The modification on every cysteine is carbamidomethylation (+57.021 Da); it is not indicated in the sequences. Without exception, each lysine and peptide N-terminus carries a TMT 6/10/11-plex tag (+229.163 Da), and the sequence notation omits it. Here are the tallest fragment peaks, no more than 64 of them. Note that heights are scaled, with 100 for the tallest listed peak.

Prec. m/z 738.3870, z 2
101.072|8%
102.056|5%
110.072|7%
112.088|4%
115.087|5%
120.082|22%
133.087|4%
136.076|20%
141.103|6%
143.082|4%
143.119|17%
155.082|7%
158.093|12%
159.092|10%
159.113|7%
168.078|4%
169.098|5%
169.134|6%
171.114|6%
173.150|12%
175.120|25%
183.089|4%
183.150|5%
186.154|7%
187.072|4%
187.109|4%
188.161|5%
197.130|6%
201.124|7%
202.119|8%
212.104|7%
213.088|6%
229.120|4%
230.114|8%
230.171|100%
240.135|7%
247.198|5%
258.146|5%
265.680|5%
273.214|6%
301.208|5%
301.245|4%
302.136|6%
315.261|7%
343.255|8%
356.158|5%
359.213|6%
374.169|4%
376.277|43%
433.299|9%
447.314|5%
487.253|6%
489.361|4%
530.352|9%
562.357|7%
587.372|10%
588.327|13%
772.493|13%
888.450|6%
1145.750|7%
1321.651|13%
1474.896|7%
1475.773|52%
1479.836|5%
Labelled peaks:
- 175.12: y1
- 588.33: y4
- 343.26: b1
- 888.45: b6
- 158.09: y1-NH3
- 315.26: a1
- 1475.77: prec
- 102.06: imm E
- 112.09: imm R-NH3
- 159.09: imm W
- 230.17: intact tag
Proposed peptides: {"IESVDDLNWR": 0.90}
Modifications: only the fixed ones
Error: -1.7 ppm
Intensity explained: 37%
Backbone bonds with an ion: 3 of 9
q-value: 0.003
Observed mass: 1474.759 Da
Stretches of unproven order: E2-D6, L7-W9

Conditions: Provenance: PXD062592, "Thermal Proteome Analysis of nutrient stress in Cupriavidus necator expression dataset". The sample comes from Cupriavidus necator H16. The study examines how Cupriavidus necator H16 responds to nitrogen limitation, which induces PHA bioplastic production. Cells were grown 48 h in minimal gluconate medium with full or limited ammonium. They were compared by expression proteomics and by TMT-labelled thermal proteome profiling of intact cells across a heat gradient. Conditions of this sample: strain: H16; material: cells. Protease for the digest: trypsin. The spectra were recorded on Q Exactive. The software merged each recognised isotope cluster into one peak at charge 1.